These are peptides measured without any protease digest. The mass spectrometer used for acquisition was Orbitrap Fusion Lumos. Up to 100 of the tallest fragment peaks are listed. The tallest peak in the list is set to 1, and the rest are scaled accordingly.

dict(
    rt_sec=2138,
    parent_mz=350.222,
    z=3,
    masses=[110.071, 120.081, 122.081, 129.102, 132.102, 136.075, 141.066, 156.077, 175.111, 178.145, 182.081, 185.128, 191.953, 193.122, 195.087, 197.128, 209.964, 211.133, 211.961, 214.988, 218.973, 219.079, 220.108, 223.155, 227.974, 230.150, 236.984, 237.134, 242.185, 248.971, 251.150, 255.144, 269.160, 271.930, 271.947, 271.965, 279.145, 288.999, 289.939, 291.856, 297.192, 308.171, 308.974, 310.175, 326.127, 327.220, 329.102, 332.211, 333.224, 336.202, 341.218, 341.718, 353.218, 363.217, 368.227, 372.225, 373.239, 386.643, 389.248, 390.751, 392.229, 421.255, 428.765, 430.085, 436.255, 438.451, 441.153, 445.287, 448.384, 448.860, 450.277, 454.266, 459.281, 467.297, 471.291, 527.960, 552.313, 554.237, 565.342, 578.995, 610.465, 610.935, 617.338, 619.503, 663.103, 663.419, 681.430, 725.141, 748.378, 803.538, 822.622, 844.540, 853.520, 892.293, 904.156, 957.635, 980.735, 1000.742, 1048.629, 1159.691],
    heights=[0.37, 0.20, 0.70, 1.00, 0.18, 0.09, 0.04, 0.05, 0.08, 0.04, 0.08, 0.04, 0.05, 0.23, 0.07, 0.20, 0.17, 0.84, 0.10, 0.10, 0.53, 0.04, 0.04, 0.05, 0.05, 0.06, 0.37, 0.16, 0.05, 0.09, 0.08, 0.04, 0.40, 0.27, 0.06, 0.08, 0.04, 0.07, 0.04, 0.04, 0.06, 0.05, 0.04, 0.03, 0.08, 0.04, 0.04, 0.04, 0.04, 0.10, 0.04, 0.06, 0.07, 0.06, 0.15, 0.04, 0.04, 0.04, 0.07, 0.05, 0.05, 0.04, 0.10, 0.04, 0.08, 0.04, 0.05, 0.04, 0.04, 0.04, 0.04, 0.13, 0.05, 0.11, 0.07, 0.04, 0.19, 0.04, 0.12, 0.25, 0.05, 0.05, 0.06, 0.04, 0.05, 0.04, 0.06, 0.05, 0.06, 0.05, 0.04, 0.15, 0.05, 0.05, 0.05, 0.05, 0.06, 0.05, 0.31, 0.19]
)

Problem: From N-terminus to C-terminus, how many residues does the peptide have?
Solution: 9 residues in total.

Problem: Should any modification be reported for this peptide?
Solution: Yes. Present: cyclisation to pyroglutamate on the N-terminus.

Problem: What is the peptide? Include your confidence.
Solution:
* [Gln->pyro-Glu]-QLKTKVVHL: 99%

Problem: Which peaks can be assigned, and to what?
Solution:
132.102  y1
269.160  y2
368.227  y3
467.297  y4
353.218  b3
454.266  b4
681.430  b6
341.218  b6++
390.751  b7++
459.281  b8++
251.150  y2-H2O
436.255  b4-H2O
663.419  b6-H2O
332.211  b6-H2O++
450.277  b8-H2O++
197.128  a2
110.071  imm. H

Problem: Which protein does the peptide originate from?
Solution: Zinc finger protein AEBP2 (AEBP2, Q6ZN18), residues 469 to 477.

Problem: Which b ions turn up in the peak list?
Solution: b3, b4, b6, b7 and b8.

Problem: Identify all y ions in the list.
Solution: y1, y2, y3 and y4.

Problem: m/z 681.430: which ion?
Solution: At m/z 681.430: b6, corresponding to the first 6 residues (QLKTKV), charge 1+.